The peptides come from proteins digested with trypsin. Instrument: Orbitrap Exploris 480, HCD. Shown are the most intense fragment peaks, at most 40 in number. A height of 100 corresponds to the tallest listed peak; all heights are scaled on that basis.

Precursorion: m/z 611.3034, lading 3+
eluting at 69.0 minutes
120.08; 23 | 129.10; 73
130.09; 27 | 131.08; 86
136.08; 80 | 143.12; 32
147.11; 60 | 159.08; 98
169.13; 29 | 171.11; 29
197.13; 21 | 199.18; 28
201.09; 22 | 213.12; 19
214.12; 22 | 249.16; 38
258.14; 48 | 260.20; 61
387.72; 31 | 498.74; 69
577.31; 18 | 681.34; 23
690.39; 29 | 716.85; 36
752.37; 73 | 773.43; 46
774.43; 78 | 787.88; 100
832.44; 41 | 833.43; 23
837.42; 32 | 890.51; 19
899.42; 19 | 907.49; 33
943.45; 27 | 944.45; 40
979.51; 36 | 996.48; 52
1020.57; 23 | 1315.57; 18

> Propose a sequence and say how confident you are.
SAVAAAMNHFGVTEADLK (secure, 99%)

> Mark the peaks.
120.08: immonium F
129.10: y1-H2O
130.09: y1-NH3
131.08: a2
143.12: int. AV-CO
147.11: y1
159.08: b2
171.11: int. AV
201.09: int. EA
214.12: int. AAA
258.14: b3
260.20: y2
716.85: y13 2+
752.37: y14 2+
787.88: y15 2+
832.44: y8
837.42: y16 2+
979.51: y9

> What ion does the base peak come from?
The m/z 787.88 peak is y15 2+, meaning the last 15 residues (AAAMNHFGVTEADLK), charge 2+.